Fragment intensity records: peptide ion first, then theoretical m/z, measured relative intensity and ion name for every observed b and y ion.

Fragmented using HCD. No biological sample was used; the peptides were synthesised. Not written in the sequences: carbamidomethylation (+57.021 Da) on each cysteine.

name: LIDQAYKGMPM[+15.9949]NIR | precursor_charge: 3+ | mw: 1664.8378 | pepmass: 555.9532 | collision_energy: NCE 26
227.1754(120) <b2>
323.6707(80) <y5++>
342.2024(30) <b3>
481.7491(20) <y8++>
563.2808(60) <y9++>
598.7994(100) <y10++>
646.3341(110) <y5>
662.8287(100) <y11++>
720.3421(999) <y12++>
776.8842(130) <y13++>
777.3746(100) <y6>
834.3961(50) <y7>
889.4778(20) <b8>
962.4910(10) <y8>
1020.5182(20) <b9>

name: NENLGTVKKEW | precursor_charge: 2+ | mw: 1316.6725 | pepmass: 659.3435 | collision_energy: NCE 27
205.0972(285) <y1>
244.0928(856) <b2>
358.1357(714) <b3>
462.2347(285) <y3>
471.2198(285) <b4>
537.8007(714) <y9++>
557.2986(856) <b10++>
590.3297(285) <y4>
602.3220(285) <y10++>
689.3981(143) <y5>
847.4672(999) <y7>
960.5513(285) <y8>
984.5472(285) <b9>
1074.5942(285) <y9>

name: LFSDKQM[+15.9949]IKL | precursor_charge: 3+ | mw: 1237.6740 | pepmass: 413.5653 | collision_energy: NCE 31
132.1019(390) <y1>
260.1969(999) <y2>
261.1598(90) <b2>
373.2809(170) <y3>
388.7386(380) <y6++>
446.2520(240) <y7++>
489.7681(809) <y8++>
520.3163(200) <y4>
554.2970(130) <b9++>
563.3022(250) <y9++>
648.3749(250) <y5>
776.4698(220) <y6>
866.4077(190) <b7>
891.4968(150) <y7>
978.5289(120) <y8>

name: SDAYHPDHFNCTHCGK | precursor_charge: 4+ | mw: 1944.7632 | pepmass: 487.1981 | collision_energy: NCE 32
147.1128(180) <y1>
203.0663(509) <b2>
204.1343(150) <y2>
251.1156(40) <y4++>
274.1034(120) <b3>
364.1649(390) <y3>
438.6762(60) <y7++>
458.1889(120) <y11+++>
501.2238(190) <y4>
503.8752(370) <y12+++>
512.2104(130) <y8++>
558.2296(110) <y13+++>
574.2256(30) <b5>
580.7399(350) <y9++>
581.9087(220) <y14+++>
602.2715(160) <y5>
620.2510(160) <y15+++>
638.2533(110) <y10++>
686.7797(999) <y11++>
755.3091(150) <y12++>
762.3022(150) <y6>
876.3451(230) <y7>
1023.4135(110) <y8>
1160.4724(50) <y9>
1275.4994(30) <y10>
1372.5521(30) <y11>

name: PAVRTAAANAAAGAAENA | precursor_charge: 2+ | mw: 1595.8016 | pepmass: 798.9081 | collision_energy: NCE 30
169.0972(90) <b2>
204.0979(360) <y2>
268.1656(30) <b3>
333.1405(140) <y3>
404.1776(110) <y4>
424.2667(60) <b4>
426.7379(170) <b9++>
462.2565(629) <b10++>
497.7751(569) <b11++>
532.2361(90) <y6>
533.2936(360) <b12++>
561.8044(999) <b13++>
596.3515(70) <b6>
597.3229(430) <b14++>
603.2733(90) <y7>
632.8415(150) <b15++>
667.3886(170) <b7>
674.3104(30) <y8>
697.3628(110) <b16++>
738.4257(180) <b8>
745.3475(40) <y9>
754.3842(70) <b17++>
852.4686(220) <b9>
923.5057(290) <b10>
994.5428(529) <b11>
1065.5800(579) <b12>
1122.6014(250) <b13>
1193.6385(400) <b14>
1264.6757(230) <b15>
1393.7183(170) <b16>

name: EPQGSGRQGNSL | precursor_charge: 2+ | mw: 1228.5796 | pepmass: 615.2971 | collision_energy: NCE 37
132.1019(120) <y1>
219.1339(210) <y2>
355.1612(30) <b3>
412.1827(10) <b4>
518.2569(20) <y5>
550.7758(70) <y11++>
674.3580(60) <y6>
731.3795(430) <y7>
818.4115(290) <y8>
840.3959(30) <b8>
875.4330(999) <y9>
897.4173(20) <b9>
1003.4915(360) <y10>
1100.5443(20) <y11>

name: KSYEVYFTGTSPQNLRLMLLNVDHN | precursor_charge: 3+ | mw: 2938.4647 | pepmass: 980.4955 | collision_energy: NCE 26
270.1197(500) <y2>
385.1466(333) <y3>
508.2402(166) <b4>
607.3086(666) <b5>
770.3719(333) <b6>
882.4647(166) <y15++>
917.4404(333) <b7>
936.4680(666) <b16++>
961.4993(500) <y17++>
1012.0231(666) <y18++>
1085.5574(833) <y19++>
1167.0890(999) <y20++>
1171.6143(166) <b20++>
1216.6232(166) <y21++>
1335.6835(333) <b23++>
1406.1921(166) <y24++>

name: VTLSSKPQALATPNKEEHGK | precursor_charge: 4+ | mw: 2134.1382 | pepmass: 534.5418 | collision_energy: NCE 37
147.1128(270) <y1>
201.1234(659) <b2>
204.1343(350) <y2>
341.1932(300) <y3>
469.7382(519) <y8++>
470.2358(320) <y4>
520.2620(110) <y9++>
549.9653(90) <y15+++>
555.7805(130) <y10++>
598.9914(120) <b17+++>
607.9866(220) <y17+++>
645.6813(180) <y18+++>
647.8411(110) <y12++>
711.8704(110) <y13++>
727.3734(230) <y6>
760.3968(849) <y14++>
841.4163(270) <y7>
867.9603(80) <y16++>
911.4763(240) <y17++>
938.4690(999) <y8>
1039.5167(290) <y9>
1110.5538(320) <y10>
1223.6378(100) <y11>
1294.6750(150) <y12>
1519.7864(100) <y14>

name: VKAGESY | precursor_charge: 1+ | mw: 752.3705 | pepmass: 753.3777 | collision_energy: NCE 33
182.0812(190) <y1>
228.1707(799) <b2>
269.1132(879) <y2>
299.2078(589) <b3>
356.2292(100) <b4>
398.1558(80) <y3>
455.1772(50) <y4>
485.2718(569) <b5>
526.2144(480) <y5>
572.3038(400) <b6>
654.3093(999) <y6>

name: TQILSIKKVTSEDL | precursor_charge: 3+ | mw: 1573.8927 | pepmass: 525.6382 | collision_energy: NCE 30
132.1019(400) <y1>
230.1135(669) <b2>
247.1288(310) <y2>
343.1976(180) <b3>
463.2035(20) <y4>
560.3164(180) <y10++>
564.2512(30) <y5>
616.8585(300) <y11++>
664.8928(80) <b12++>
673.4005(999) <y12++>
722.4063(430) <b13++>
737.4298(220) <y13++>
791.4146(40) <y7>
919.5095(60) <y8>
1119.6256(80) <y10>

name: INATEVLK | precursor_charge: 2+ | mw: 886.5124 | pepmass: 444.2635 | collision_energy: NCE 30
147.1128(200) <y1>
228.1343(300) <b2>
260.1969(250) <y2>
299.1714(50) <b3>
359.2653(170) <y3>
488.3079(130) <y4>
589.3555(260) <y5>
628.3301(50) <b6>
660.3926(739) <y6>
774.4356(999) <y7>